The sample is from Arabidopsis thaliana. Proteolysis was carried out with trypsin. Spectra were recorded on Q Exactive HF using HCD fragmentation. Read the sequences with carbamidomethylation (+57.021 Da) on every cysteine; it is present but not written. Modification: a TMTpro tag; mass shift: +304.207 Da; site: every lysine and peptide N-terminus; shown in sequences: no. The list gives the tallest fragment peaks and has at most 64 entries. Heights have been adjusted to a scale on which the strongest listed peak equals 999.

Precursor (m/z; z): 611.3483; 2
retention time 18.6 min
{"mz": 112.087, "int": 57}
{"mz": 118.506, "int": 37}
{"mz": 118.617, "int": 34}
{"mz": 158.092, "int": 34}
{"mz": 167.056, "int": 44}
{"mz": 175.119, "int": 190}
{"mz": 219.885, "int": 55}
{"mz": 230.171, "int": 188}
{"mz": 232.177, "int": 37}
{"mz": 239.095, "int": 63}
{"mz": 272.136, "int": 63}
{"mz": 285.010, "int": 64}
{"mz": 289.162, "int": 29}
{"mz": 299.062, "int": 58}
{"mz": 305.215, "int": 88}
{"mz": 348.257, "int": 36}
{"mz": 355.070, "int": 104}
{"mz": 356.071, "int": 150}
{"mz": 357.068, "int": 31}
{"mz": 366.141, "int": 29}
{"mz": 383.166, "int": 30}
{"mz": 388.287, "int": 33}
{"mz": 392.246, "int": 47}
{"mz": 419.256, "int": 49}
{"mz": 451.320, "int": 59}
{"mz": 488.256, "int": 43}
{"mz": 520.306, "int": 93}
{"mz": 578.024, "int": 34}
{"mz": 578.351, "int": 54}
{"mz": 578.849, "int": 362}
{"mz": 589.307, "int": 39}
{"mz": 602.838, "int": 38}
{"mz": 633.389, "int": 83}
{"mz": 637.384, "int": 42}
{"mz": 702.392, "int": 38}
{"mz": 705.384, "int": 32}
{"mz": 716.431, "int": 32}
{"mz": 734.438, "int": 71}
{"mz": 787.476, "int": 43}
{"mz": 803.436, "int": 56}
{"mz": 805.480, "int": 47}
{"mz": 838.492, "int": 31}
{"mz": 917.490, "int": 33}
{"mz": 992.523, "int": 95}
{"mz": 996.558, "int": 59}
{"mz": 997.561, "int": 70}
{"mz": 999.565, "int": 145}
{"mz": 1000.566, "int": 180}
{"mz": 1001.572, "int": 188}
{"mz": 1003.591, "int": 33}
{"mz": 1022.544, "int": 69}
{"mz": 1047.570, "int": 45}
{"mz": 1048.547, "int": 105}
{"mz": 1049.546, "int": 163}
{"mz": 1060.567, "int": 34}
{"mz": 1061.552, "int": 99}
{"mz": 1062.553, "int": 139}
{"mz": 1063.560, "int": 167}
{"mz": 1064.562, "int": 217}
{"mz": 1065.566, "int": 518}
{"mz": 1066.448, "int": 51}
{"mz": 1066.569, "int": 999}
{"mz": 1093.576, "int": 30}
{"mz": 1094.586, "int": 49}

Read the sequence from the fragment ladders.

Precursor: m/z 611.3483; charge: 2+; neutral mass: 1220.682 Da.

With water plus a proton (19.018) as the starting point, the y ladder from the C-terminus reads:
y1 175.119: +156.101 = R
y2 289.162: +114.043 = N
y4 488.256: +199.094 = a gap that fits A + Q (order open)
y5 589.307: +101.051 = T
y6 702.392: +113.085 = L/I
y7 803.436: +101.044 = T
The gap from the last y ion to the whole peptide (MH+) is 418.25, which corresponds to N with the terminal +304.21

b ions, from the N-terminus, starting at a proton (1.007):
b1 419.256: +418.249 = N with the terminal +304.21
b2 520.306: +101.050 = T
b3 633.389: +113.083 = L/I
b4 734.438: +101.049 = T
b5 805.480: +71.042 = A
b7 1047.570: +242.090 = a gap that fits N + Q (order open)
From the final b ion to the full peptide (MH+, water subtracted): 156.11 = R

Across the two ladders, b 805.480 to the complement of y 289.162: 128.05 = Q

Sequence matched: NTITAQNR (theoretical mass 1220.680 Da). The steps do not tell L from I, so the letters chosen there are not shown by the ladders.

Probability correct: 99%
Assignments:
112.087  imm(R-NH3)
158.092  y1-NH3
175.119  y1
272.136  y2-NH3
289.162  y2
305.215  intact tag
419.256  b1
488.256  y4
520.306  b2
589.307  y5
602.838  precursor-NH3++
633.389  b3
702.392  y6
716.431  b4-H2O
734.438  b4
803.436  y7
805.480  b5
1047.570  b7